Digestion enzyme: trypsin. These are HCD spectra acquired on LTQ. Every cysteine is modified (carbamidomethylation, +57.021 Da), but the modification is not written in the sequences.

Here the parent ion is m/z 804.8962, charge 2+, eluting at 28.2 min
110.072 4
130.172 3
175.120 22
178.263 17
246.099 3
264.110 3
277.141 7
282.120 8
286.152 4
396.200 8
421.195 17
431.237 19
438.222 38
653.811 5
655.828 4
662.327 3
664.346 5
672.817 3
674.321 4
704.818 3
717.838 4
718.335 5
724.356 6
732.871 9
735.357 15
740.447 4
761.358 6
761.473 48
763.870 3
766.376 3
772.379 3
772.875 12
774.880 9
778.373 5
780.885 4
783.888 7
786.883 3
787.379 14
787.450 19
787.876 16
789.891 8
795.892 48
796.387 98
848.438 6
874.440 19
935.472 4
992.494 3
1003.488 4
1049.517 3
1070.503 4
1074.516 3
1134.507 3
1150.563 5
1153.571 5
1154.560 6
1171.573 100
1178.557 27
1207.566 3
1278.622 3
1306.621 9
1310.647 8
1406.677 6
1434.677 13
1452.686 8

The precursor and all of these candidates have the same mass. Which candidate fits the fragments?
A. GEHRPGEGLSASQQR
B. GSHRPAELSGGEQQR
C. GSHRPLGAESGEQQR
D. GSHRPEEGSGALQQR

Choice B, GSHRPAELSGGEQQR. Match counts for b and y ions: 7 for A, 22 for B, 15 for C and 13 for D.

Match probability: 0.99
Explained peaks: imm H = 110.072, y1 = 175.120, b3-H2O = 264.110, b3 = 282.120, y2-NH3 = 286.152, b4-NH3 = 421.195, y3 = 431.237, b4 = 438.222, b13(2+) = 653.811, y12-NH3(2+) = 655.828, y12(2+) = 664.346, y6 = 674.321, b14(2+) = 717.838, b7-NH3 = 718.335, y13-NH3(2+) = 724.356, y13(2+) = 732.871, b7 = 735.357, y7 = 761.358, prec-H2O(2+) = 795.892, prec-NH3(2+) = 796.387, b8 = 848.438, y8 = 874.440, b9 = 935.472, b10 = 992.494, y9 = 1003.488, b11 = 1049.517, y10 = 1074.516, a12 = 1150.563, y11-H2O = 1153.571, y11 = 1171.573, b12 = 1178.557, a13 = 1278.622, b13 = 1306.621, y12-NH3 = 1310.647, a14 = 1406.677, b14 = 1434.677